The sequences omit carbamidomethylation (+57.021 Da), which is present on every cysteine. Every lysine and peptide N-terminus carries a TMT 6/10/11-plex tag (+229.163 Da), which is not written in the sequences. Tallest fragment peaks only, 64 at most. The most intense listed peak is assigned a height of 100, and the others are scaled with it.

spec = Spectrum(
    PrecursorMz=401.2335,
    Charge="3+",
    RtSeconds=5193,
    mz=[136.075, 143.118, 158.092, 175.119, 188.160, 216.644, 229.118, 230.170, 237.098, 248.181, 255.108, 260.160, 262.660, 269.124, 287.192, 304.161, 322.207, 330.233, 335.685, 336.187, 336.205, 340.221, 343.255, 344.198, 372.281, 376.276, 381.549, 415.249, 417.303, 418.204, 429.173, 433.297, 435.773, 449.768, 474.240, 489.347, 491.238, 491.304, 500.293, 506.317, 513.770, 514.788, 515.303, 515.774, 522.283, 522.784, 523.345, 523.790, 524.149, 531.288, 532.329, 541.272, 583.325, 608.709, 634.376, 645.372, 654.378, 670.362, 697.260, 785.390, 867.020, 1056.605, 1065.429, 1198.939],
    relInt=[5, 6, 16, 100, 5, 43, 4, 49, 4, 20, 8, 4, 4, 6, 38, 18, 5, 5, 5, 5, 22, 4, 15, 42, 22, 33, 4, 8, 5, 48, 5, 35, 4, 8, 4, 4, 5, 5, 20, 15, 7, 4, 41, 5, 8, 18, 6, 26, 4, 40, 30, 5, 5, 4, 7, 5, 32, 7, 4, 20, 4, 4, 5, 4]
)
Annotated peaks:
| m/z | ion |
|---|---|
| 158.092 | y1-17 |
| 175.119 | y1 |
| 229.118 | internal-LD |
| 230.170 | whole tag |
| 287.192 | b1 |
| 304.161 | y2 |
| 335.685 | y5-17(2+) |
| 336.205 | b4(2+) |
| 344.198 | y5(2+) |
| 372.281 | a2 |
| 418.204 | y3 |
| 449.768 | b6(2+) |
| 515.303 | b3 |
| 531.288 | y4 |
| 654.378 | b4-17 |
| 670.362 | y5-17 |
| 785.390 | y6-17 |
Candidate: GLDRINER
Probability: 99%
Chemical formula: C47[13C]4H89N16[15N]O16 | Precursor mass error: +0.7 ppm | Explained intensity: 54% | Backbone bonds with an ion: 6 of 7 | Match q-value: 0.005

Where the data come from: The sample material stems from Homo sapiens. Conditions of this sample: material: lung tissue; clinical group: never-smoker lung adenocarcinoma without EGFR or ALK alteration; extract: tryptic peptides, high-pH reversed-phase fraction, global proteome; fraction: 9. Proteolysis: trypsin. The fragmentation method was HCD, and the measurements were made on Q Exactive.